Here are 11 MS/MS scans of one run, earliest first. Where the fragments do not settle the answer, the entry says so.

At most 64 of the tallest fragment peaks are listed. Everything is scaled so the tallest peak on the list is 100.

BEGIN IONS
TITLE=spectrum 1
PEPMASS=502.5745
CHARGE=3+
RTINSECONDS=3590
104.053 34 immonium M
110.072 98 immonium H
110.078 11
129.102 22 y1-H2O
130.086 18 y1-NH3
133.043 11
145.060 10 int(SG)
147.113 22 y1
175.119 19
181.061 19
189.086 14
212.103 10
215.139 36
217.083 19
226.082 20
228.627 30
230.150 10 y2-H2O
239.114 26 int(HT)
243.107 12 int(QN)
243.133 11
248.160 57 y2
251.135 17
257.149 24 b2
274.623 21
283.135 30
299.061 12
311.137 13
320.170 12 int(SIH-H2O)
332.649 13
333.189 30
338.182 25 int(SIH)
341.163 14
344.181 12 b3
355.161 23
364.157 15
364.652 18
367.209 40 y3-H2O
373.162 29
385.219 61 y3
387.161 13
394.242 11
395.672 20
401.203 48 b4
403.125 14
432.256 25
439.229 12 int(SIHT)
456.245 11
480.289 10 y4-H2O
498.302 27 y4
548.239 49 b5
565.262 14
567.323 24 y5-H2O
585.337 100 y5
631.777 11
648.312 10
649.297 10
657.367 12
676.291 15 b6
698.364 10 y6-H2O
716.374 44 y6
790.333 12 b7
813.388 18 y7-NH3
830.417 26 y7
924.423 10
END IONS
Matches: {"LE[Methyl]SGM[Oxidation]QNMSIHTK": 0.85}
PTMs: methylation on E2 and oxidation on M5; Precursor error: +0.2 ppm; Explained intensity: 60%

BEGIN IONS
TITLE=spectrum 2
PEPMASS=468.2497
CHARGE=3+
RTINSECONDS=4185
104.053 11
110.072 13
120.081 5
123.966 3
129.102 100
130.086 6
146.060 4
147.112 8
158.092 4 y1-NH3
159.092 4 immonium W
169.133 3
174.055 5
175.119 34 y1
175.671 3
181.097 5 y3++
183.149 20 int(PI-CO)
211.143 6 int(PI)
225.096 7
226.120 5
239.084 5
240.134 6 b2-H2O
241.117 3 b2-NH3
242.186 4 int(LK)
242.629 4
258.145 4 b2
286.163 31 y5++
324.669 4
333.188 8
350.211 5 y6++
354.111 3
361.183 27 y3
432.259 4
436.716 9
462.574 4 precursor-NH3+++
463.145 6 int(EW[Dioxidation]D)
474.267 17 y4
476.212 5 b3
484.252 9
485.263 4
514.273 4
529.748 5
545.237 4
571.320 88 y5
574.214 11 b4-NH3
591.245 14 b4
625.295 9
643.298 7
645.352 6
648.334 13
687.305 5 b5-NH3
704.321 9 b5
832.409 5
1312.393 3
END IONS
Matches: {"KEW[Dioxidation]DLKPIADR": 0.90}
PTMs: dioxidation on W3; Precursor error: +1.5 ppm; Explained intensity: 53%

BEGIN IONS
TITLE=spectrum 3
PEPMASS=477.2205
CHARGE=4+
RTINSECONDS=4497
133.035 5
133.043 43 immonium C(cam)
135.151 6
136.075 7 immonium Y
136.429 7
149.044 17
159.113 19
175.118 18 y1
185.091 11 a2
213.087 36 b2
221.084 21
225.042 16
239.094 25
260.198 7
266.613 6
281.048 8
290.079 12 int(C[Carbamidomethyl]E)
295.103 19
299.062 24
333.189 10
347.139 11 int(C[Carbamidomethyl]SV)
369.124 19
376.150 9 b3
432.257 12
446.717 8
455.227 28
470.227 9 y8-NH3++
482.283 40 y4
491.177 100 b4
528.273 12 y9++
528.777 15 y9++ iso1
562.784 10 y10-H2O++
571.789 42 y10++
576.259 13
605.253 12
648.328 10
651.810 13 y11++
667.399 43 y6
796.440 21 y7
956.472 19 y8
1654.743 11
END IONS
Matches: {"PDYDLC[Carbamidomethyl]SVC[Carbamidomethyl]EGKGLHR": 0.99}
PTMs: carbamidomethylation on C6 and carbamidomethylation on C9; Precursor error: +1.0 ppm; Explained intensity: 61%

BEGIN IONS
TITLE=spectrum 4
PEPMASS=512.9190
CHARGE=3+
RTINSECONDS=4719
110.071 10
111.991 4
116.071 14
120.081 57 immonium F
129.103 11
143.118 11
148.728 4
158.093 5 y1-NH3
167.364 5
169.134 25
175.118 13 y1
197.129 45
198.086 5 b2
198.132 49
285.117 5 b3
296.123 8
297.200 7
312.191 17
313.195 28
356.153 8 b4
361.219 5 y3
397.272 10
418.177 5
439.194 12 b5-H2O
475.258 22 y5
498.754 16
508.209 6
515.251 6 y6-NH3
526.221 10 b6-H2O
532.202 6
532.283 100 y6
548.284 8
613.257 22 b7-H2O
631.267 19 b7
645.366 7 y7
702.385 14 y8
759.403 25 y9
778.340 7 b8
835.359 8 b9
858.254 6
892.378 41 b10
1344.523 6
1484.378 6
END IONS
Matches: {"QS[Dehydrated]SATSSFGGLGGGSVR": 0.35, "QSS[Dehydrated]ATSSFGGLGGGSVR": 0.30, "QSSATS[Dehydrated]SFGGLGGGSVR": 0.10}
The peaks do not settle the modification site.

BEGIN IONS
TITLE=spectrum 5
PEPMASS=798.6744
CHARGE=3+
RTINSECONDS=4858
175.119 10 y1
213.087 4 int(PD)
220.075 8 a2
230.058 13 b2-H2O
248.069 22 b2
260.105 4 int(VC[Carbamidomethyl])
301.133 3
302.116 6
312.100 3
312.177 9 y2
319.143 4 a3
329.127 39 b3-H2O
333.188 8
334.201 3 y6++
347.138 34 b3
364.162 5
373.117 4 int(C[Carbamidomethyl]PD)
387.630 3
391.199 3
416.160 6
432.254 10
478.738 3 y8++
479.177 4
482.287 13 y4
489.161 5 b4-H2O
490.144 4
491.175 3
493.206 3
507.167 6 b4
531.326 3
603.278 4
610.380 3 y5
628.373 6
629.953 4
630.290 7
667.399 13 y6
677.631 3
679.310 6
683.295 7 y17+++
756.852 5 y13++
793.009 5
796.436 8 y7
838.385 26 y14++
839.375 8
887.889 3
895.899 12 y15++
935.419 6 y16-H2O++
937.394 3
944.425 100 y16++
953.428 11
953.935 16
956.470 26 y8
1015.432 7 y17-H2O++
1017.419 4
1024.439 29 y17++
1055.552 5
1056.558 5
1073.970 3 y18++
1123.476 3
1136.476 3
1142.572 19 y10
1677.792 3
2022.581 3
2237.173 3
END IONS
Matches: {"C[Carbamidomethyl]SVC[Carbamidomethyl]PDYD[Dehydrated]LC[Carbamidomethyl]SVC[Carbamidomethyl]EGKGLHR": 0.85}
PTMs: carbamidomethylation on C1, carbamidomethylation on C4, dehydration on D8, carbamidomethylation on C10 and carbamidomethylation on C13; Precursor error: -0.3 ppm; Explained intensity: 73%

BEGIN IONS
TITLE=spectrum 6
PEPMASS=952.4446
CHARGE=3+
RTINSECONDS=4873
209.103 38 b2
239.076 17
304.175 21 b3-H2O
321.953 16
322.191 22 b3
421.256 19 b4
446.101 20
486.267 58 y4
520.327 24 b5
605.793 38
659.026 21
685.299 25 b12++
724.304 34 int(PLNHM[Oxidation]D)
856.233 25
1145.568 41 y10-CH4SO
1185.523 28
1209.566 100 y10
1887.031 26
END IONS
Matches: {"HAIVVC[Carbamidomethyl]QETDDTYIPLNHM[Oxidation]DPNQK as its M+1 isotope": 0.85}
PTMs: carbamidomethylation on C6 and oxidation on M19; Explained intensity: 67%

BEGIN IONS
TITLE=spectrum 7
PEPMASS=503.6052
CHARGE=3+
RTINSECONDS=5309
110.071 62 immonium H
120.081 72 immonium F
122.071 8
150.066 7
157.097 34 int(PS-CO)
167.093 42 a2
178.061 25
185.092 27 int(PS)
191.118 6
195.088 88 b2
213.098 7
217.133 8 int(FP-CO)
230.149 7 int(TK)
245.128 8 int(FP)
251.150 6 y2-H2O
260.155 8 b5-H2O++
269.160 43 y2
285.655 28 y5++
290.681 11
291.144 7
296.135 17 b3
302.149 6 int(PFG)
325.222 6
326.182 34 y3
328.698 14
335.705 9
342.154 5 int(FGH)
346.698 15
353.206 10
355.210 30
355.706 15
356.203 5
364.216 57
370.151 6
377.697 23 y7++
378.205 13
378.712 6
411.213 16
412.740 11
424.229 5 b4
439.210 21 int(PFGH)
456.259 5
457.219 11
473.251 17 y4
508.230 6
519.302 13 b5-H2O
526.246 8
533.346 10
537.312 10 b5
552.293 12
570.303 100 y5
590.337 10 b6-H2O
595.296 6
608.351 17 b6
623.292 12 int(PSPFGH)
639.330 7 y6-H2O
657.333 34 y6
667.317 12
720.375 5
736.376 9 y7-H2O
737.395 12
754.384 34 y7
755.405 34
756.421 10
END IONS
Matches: {"GHTKLAFPSPFGHL": 0.99}
PTMs: none; Precursor error: +0.1 ppm; Explained intensity: 66%

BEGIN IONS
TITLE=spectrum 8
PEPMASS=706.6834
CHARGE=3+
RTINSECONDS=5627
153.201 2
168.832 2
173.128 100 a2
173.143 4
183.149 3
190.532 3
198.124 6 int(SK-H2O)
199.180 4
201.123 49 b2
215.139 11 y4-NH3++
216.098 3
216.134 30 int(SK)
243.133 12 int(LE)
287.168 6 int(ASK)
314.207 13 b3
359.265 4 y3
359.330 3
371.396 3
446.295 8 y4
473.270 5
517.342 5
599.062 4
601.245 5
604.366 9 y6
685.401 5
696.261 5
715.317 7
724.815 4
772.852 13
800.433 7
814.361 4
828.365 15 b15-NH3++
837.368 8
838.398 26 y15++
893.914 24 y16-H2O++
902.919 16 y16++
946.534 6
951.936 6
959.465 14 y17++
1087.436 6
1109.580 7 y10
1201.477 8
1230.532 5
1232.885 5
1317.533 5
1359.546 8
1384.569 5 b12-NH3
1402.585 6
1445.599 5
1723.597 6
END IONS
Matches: {"SLLEGQEDHYN[Deamidated]NLSASKVL": 0.55, "SLLEGQEDHYNN[Deamidated]LSASKVL": 0.45}
The peaks do not settle the modification site.

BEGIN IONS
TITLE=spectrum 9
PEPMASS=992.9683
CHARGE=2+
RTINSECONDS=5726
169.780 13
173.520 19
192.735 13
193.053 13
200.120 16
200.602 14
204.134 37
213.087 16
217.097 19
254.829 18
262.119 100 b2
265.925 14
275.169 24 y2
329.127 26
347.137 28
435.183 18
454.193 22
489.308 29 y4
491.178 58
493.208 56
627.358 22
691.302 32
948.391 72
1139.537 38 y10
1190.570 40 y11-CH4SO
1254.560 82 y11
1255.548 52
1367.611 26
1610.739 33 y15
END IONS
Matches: {"FNLGDALDSSNSM[Oxidation]QTIQK": 0.90}
PTMs: oxidation on M13; Precursor error: +0.6 ppm; Explained intensity: 36%

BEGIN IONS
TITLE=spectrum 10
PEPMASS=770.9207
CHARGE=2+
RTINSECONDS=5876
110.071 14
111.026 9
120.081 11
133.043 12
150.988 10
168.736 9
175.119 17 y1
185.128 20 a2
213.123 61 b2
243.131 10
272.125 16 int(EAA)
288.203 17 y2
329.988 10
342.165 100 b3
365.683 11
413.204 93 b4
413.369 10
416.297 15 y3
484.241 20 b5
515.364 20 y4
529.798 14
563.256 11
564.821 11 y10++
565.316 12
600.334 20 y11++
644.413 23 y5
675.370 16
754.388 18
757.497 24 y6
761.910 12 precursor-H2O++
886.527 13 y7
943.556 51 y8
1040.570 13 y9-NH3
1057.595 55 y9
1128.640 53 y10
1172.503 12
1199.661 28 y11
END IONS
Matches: {"[Formyl]-ALEAANGELEVKIR": 0.90}
PTMs: formylation on the N-terminus; Precursor error: +0.8 ppm; Explained intensity: 78%

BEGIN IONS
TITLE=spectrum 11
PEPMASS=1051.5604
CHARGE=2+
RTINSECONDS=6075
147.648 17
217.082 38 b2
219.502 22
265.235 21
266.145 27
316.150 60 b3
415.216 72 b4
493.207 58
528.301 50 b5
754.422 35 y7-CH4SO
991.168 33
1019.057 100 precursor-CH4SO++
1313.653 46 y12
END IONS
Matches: {"SEVVILFSAHSLPM[Oxidation]SVVNR as its M+1 isotope": 0.90}
PTMs: oxidation on M14; Explained intensity: 69%

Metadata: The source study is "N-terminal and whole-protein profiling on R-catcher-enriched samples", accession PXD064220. Species sampled: Homo sapiens. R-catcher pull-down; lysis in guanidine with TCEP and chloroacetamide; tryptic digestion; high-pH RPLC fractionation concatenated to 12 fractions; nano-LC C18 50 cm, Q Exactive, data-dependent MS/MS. The sample: material: cell line lysate, R-catcher-enriched proteins; treatment: R-catcher pull-down (N-terminal arginylation binder); extract: whole-protein tryptic digest, high-pH RPLC fractionated; fraction: high-pH fraction 12. Enzyme used for proteolysis: trypsin. Instrument = Q Exactive; fragmentation = HCD.